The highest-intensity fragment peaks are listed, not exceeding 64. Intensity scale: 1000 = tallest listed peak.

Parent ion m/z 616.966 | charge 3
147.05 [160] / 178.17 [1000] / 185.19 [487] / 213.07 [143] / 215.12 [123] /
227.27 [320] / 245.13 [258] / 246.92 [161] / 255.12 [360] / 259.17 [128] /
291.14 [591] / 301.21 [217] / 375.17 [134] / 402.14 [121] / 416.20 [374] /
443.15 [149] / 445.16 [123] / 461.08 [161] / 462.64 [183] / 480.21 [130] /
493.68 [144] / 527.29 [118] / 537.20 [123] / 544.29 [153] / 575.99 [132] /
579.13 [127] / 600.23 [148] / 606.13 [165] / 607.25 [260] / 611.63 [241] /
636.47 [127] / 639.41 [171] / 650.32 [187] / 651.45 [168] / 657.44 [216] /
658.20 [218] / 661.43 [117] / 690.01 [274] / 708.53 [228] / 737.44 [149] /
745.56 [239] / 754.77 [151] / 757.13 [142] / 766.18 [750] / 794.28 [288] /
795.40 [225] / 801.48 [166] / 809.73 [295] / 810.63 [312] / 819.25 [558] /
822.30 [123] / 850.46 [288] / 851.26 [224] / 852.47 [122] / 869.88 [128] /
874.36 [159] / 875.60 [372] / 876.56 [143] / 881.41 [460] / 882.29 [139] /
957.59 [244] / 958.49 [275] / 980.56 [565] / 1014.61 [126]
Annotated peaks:
- y13++, 819.25
- a2, 185.19
- y14++, 875.60
- y8, 850.46
- y11++, 690.01
- y6, 650.32
- y1, 147.05
- b9++, 600.23
- b2, 213.07
- y7++, 375.17
- y10++, 575.99
- y4, 480.21
- y5, 537.20
Putative peptide: VIEEC[+125.0477]HYTVLGDAFK
Estimated confidence: 0.99
Other possibilities: none close
Molecular formula: C84H125N19O26S
Calculated mass: 1847.8764 Da
Matched intensity: 21%
Bond coverage: 10 of 14
Protein: Antiviral innate immune response receptor RIG-I (RIGI, O95786)
Taxon: Homo sapiens

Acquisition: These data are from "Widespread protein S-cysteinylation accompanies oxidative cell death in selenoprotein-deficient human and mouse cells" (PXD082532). The study covers Homo sapiens and Mus musculus. Sample details: extract: in-gel tryptic digest. The peptides come from proteins digested with trypsin. For these measurements the instrument was Orbitrap Fusion Lumos and fragmentation was done by HCD. Fragments were measured at unit resolution, so match them within 0.5 m/z.